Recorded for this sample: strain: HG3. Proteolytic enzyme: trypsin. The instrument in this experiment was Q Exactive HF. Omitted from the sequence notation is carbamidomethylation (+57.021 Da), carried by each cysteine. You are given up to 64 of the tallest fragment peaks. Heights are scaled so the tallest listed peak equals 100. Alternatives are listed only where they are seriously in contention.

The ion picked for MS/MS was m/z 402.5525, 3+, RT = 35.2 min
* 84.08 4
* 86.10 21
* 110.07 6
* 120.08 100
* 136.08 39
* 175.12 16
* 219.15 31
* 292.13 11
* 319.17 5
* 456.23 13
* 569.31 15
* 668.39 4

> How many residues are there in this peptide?
A total of 11 residues.

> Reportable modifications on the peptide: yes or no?
No reportable modification.

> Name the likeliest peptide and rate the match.
* FVAGYVLHSGR (confidence 0.99)

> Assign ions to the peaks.
86.10 imm L/I, 110.07 imm H, 120.08 imm F, 136.08 imm Y, 175.12 y1+, 219.15 a2+, 292.13 int. AGY, 319.17 y3+, 456.23 y4+, 569.31 y5+, 668.39 y6+

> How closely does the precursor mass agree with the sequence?
The m/z calculates to 402.5524, so the error is +0.3 ppm.

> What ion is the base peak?
Ion imm F is the peak at m/z 120.08: the immonium ion of phenylalanine.

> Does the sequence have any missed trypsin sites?
The peptide contains none.

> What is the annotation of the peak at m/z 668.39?
m/z 668.39 is y6+: the last 6 residues (VLHSGR), charge 1+.